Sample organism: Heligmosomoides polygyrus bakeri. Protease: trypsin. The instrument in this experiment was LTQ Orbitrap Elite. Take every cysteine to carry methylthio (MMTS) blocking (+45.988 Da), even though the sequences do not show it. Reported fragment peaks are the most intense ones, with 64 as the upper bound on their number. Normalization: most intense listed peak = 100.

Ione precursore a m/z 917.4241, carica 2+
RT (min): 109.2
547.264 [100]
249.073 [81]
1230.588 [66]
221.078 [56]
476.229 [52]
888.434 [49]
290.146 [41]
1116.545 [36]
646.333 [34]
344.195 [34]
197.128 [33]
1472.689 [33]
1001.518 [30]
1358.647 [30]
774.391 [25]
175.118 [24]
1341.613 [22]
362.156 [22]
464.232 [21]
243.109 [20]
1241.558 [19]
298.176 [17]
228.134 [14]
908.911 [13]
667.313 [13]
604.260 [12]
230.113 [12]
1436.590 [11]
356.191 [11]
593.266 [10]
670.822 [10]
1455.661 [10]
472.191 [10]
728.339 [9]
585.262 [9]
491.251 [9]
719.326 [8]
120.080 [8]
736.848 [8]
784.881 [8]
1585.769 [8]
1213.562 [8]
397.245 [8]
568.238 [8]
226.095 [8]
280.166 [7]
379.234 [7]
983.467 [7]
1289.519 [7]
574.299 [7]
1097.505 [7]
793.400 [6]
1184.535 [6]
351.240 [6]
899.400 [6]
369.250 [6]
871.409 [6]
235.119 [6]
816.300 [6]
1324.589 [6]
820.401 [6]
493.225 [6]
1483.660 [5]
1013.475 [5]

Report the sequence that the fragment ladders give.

The neutral mass calculated from the precursor m/z 917.4241 and charge 2+ is 1832.834 Da.

Here is the y series, read from the C-terminus and starting from water plus a proton (19.018):
y1 175.118: +156.100 = R
y2 290.146: +115.028 = D
y3 476.229: +186.083 = W
y4 547.264: +71.035 = A
y5 646.333: +99.069 = V
y6 774.391: +128.058 = Q
y7 888.434: +114.043 = N
y8 1001.518: +113.084 = L/I
y9 1116.545: +115.027 = D
y10 1230.588: +114.043 = N
y11 1358.647: +128.059 = Q
y12 1472.689: +114.042 = N
y13 1585.769: +113.080 = L/I
What is left from the last y ion to MH+: 248.07 = a gap that fits C(+45.99) + V, or M(+15.99) + T (order open)

The b series is read from the N-terminus and starts from a proton (1.007):
b2 249.073: +248.066 = a gap that fits C(+45.99) + V, or M(+15.99) + T (order open)
b3 362.156: +113.083 = L/I
b5 604.260: +242.104 = a gap that fits N + Q (order open)

Putting the steps together: [248.066 Da]LNQNDLNQVAWDR. This is not a full sequence. Mass does not tell L from I, so L stands for either.

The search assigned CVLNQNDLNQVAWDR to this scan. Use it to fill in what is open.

248.066 Da is C(+45.99)V, whose residues add up to 248.065.
Whole peptide: calculated 1832.830 Da, measured 1832.834.

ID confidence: firm
Assignments:
175.118,y(1)
221.078,a(2)
228.134,LN internal
243.109,NQ internal
249.073,b(2)
290.146,y(2)
356.191,LNQ internal
362.156,b(3)
476.229,y(3)
547.264,y(4)
604.260,b(5)
646.333,y(5)
670.822,y(11)-H2O++
728.339,y(12)-NH3++
736.848,y(12)++
774.391,y(6)
784.881,y(13)-NH3++
816.300,b(7)-NH3
871.409,y(7)-NH3
888.434,y(7)
908.911,parent-NH3++
1001.518,y(8)
1116.545,y(9)
1213.562,y(10)-NH3
1230.588,y(10)
1358.647,y(11)
1455.661,y(12)-NH3
1472.689,y(12)
1585.769,y(13)